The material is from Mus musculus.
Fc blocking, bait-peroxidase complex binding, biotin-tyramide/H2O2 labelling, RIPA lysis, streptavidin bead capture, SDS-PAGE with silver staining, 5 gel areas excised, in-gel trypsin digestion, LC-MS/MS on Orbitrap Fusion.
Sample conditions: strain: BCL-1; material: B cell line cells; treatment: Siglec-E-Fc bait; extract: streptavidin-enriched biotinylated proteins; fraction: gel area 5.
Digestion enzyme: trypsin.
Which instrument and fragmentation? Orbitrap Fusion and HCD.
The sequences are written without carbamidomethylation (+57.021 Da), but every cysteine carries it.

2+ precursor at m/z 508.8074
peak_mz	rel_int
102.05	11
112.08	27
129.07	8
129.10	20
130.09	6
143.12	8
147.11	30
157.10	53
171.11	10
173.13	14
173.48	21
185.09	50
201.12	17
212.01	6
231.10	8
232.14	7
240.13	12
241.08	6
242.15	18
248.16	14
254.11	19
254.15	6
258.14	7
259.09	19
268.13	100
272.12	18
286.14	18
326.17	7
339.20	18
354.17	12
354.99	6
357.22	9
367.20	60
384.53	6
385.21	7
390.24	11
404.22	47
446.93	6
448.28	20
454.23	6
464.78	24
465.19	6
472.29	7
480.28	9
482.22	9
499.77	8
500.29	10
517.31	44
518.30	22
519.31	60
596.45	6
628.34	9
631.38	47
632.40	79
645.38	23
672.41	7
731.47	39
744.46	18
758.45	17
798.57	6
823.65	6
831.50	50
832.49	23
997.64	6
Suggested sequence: EK[Formyl]VLATVTK (good); else [Formyl]-EKVLATVTK (speculative)
The fragments leave the site open.
Formula: C45H81N11O15 | Calculated mass: 1015.5914 Da | Intensity explained: 39% | Cleavages seen: 6 of 8 | Neutral mass: 1015.600 Da
Ion assignments for the first candidate: 102.05 a1, 129.10 y1-H2O, 130.09 y1-NH3, 147.11 y1, 248.16 y2, 258.14 a2, 268.13 b2-H2O, 286.14 b2, 357.22 a3, 367.20 b3-H2O, 385.21 b3, 448.28 y4, 480.28 b4-H2O, 500.29 p-NH3(2+), 519.31 y5, 632.40 y6, 731.47 y7